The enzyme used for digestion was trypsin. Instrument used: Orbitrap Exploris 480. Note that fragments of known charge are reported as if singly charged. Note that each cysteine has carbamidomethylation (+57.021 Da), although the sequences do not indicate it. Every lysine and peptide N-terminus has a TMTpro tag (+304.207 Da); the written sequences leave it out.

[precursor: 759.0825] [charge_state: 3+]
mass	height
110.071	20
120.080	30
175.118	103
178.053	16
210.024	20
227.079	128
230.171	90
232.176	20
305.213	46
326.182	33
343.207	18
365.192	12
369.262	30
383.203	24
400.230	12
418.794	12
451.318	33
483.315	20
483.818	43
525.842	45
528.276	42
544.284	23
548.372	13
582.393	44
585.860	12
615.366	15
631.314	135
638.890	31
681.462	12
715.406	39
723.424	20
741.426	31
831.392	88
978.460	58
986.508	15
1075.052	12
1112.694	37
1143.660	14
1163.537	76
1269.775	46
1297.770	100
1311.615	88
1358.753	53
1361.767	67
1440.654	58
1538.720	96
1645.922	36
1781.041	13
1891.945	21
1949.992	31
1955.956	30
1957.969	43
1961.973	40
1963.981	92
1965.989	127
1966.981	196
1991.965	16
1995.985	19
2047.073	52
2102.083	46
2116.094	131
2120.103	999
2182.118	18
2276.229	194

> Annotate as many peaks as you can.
{"y1 +R": 175.118, "y3 +PA": 343.207, "y4 +G": 400.230, "y6 +GS": 544.284, "y7 +S": 631.314, "y9 +AE": 831.392, "y10 +F": 978.460, "y12 +GQ": 1163.537, "y15 +VEF": 1538.720, "b1(2+) +K": 369.262, "b2(2+) +V": 418.794, "b3(2+) +E": 483.315, "b4 +F": 1112.694, "b6 +GQ": 1297.770, "y3-NH3": 326.182, "y4-NH3": 383.203, "a6": 1269.775, "F immonium": 120.080, "cleaved tag": 305.213}

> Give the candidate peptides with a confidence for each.
KVEFGQFAESGSGPAR - almost certain

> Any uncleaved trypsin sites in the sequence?
1 (after K1).

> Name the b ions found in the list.
b1, b2, b3, b4 and b6.

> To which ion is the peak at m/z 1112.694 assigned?
Ion: b4. m/z: 1112.694. Corresponds to the first 4 residues (KVEF), charge 1+.

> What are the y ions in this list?
y1, y3, y4, y6, y7, y9, y10, y12 and y15.